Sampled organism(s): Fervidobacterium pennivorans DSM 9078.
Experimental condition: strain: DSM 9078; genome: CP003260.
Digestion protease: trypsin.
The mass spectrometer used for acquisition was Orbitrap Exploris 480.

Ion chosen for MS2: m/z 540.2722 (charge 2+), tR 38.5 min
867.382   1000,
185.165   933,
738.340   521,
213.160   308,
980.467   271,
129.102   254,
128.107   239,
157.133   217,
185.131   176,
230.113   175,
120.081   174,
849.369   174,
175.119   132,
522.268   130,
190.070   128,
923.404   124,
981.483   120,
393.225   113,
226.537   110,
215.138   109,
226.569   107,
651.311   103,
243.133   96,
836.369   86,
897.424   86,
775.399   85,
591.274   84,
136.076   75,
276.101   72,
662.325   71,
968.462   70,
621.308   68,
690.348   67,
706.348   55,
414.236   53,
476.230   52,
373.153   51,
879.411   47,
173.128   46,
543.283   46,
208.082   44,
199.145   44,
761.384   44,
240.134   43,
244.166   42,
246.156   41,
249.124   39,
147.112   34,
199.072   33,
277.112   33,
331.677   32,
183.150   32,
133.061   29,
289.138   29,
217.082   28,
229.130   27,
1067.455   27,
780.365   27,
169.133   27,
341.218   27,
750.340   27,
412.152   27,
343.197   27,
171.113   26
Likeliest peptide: VLESEEFAR
Estimated confidence: confident, 99%
Modified residues: none
Molecular formula: C47H74N12O17
Calculated mass: 1078.5295 Da
Mass error: +0.3 ppm
Backbone bonds with an ion: 8 of 8
Species: Fervidobacterium pennivorans
Peaks accounted for: y(1) +R (175.119); y(2) +A (246.156); y(3) +F (393.225); y(4) +E (522.268); y(5) +E (651.311); y(6) +S (738.340); y(7) +E (867.382); y(8) +L (980.467); b(2) +VL (213.160); y(2)-NH3 (229.130); y(7)-H2O (849.369); a(2) (185.165); int ES-H2O (199.072); int LE-CO (215.138); int ES (217.082); int LE (243.133); immonium F (120.081)